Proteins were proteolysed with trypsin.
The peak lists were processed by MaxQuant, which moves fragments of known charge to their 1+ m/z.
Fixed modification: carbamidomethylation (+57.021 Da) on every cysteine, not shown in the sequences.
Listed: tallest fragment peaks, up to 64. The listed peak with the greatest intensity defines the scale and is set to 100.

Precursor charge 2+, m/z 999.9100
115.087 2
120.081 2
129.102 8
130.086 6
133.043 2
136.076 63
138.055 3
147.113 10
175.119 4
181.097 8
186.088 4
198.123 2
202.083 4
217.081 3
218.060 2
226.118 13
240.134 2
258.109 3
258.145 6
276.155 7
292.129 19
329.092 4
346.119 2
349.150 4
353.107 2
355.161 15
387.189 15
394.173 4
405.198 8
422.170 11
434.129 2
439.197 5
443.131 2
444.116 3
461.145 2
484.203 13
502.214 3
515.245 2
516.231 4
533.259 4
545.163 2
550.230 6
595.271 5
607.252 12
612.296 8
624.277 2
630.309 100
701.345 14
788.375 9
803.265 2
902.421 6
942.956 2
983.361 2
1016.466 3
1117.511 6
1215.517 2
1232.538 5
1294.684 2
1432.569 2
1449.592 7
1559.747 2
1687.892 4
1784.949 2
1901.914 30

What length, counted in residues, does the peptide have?
17 residues long.

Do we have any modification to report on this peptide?
Affirmative: cyclisation to pyroglutamate on the N-terminus.

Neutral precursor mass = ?
(m/z − 1.00728) × 2 = 1997.805 Da.

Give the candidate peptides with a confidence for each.
#1 (pyro)-QFYQGCDTNNSAPQEEK, 99%

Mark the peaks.
imm. F (120.081), y1-18 (129.102), y1-17 (130.086), imm. C(cam) (133.043), imm. Y (136.076), y1 (147.113), int(QG) (186.088), int(PQ-28) (198.123), int(NS) (202.083), int(DT) (217.081), int(GC) (218.060), int(PQ) (226.118), int(QE) (258.109), y2-18 (258.145), y2 (276.155), int(YQ) (292.129), int(QGC) (346.119), int(YQG) (349.150), int(PQE) (355.161), y3-18 (387.189), a3 (394.173), y3 (405.198), b3 (422.170), int(FYQ) (439.197), int(QGCD) (461.145), int(PQEE) (484.203), y4-18 (515.245), y4-17 (516.231), y4 (533.259), b4 (550.230), b5 (607.252), y5-18 (612.296), y5 (630.309), y6 (701.345), y7 (788.375), y8 (902.421), b8 (983.361), y9 (1016.466), y10 (1117.511), y11-17 (1215.517), y11 (1232.538), y13-17 (1432.569), y13 (1449.592)

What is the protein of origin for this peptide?
tRNA (adenine(58)-N(1))-methyltransferase non-catalytic subunit TRM6 (LOC118263115, A0A9R0CVN9, Spodoptera frugiperda), residues 263 to 279.